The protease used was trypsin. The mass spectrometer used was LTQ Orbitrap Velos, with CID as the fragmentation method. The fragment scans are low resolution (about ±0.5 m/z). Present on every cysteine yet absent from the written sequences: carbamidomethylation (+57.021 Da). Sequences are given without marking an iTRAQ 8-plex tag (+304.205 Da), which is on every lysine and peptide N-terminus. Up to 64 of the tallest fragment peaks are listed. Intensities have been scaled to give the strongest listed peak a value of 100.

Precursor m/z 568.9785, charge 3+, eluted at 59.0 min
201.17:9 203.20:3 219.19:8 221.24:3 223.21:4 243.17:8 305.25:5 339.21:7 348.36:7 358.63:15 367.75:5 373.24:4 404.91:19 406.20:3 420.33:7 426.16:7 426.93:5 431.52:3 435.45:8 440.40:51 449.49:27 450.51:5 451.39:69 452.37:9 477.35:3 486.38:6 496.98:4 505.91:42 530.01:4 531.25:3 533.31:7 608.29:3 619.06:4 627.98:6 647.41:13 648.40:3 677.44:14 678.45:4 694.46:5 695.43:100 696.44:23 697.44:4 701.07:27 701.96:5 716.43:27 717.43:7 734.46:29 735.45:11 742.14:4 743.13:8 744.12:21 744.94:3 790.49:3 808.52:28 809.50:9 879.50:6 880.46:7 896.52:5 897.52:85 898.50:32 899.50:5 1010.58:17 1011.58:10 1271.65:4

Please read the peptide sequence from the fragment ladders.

The precursor ion (m/z 568.9785, charge 3+) has a neutral mass of 1703.914 Da.

y ions read from the C-terminal end; the starting point is water plus a proton (19.018):
y1 451.39: +432.37 = K(+304.21)
y3 695.43: +244.04 = a gap that could be D + E, or F + P, or L/I + M, or M(+15.99) + P
y4 808.52: +113.09 = L/I
MH+ - last y ion: 896.40 = a gap that could be C(+57.02) + K(+304.21), after taking off the terminal +304.21

b series from the N-terminal end, starting value H+ (1.007):
b1 420.33: +419.32 = D with the terminal +304.21
b2 533.31: +112.98 = L/I
b3 647.41: +114.10 = N
b4 734.46: +87.05 = S
b5 897.52: +163.06 = Y
b6 1010.58: +113.06 = L/I
What remains between the final b ion and the whole peptide (MH+, less water)? 676.33 = a gap, not read here

Result: DLNSYL<244.04>K, incomplete where a mass is shown. Mass does not tell L from I, so L stands for either.

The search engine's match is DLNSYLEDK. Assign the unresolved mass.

- ED: calculated 244.070, observed 244.04
Total: 1703.919 Da calculated, 1703.914 Da from the precursor.

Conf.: 99%
Ion assignments:
451.39	y1
695.43	y3
348.36	y3²⁺
808.52	y4
404.91	y4²⁺
486.38	y5²⁺
530.01	y6²⁺
420.33	b1
533.31	b2
647.41	b3
734.46	b4
367.75	b4²⁺
897.52	b5
449.49	b5²⁺
1010.58	b6
505.91	b6²⁺
627.98	b8²⁺
677.44	y3-H2O
790.49	y4-H2O
477.35	y5-H2O²⁺
716.43	b4-H2O
358.63	b4-H2O²⁺
879.50	b5-H2O
880.46	b5-NH3
440.40	b5-H2O²⁺
452.37	y1 isotope
648.40	b3 isotope
696.44	y3 isotope
735.45	b4 isotope
809.50	y4 isotope
898.50	b5 isotope
1011.58	b6 isotope